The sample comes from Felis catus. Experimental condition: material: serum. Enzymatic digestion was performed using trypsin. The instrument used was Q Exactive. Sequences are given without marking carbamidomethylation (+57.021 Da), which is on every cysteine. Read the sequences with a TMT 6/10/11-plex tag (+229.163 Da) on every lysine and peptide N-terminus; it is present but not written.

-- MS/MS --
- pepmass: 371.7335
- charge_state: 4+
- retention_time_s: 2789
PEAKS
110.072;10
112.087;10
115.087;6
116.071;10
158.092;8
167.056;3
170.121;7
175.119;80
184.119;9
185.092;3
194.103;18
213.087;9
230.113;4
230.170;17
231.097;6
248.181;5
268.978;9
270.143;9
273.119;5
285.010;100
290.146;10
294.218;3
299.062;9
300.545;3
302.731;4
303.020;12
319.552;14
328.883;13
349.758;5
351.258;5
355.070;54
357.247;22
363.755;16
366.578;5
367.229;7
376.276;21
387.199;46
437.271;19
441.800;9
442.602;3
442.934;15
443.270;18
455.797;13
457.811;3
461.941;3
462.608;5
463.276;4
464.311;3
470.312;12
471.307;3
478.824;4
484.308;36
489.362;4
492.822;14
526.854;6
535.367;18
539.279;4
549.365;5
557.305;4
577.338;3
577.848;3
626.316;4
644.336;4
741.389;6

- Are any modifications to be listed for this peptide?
  Nope.

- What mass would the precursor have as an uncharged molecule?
  Take the m/z, subtract 1.00728, multiply what remains by 4, and you get 1482.905 Da.

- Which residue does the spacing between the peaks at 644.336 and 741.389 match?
  The two peaks differ by 97.053; this matches proline (P), residue mass 97.053.

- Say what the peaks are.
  {"175.12": "y1", "290.15": "y2", "387.20": "y3", "194.10": "y3++", "557.31": "y5", "644.34": "y6", "741.39": "y7", "294.22": "b1++", "464.31": "b4++", "492.82": "b5++", "328.88": "b5+++", "549.37": "b6++", "366.58": "b6+++", "437.27": "b8+++", "158.09": "y1-NH3", "273.12": "y2-NH3", "363.76": "b2-NH3++", "455.80": "b4-NH3++", "484.31": "b5-NH3++", "367.23": "precursor-H2O++++", "112.09": "imm(R-NH3)", "230.17": "intact tag"}

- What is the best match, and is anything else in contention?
  KRPSGIPDR - 0.99

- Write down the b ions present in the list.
  b1, b4, b5, b6 and b8.

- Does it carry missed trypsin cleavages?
  Missed sites: 1, after K1.

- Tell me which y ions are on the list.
  y1, y2, y3, y5, y6 and y7.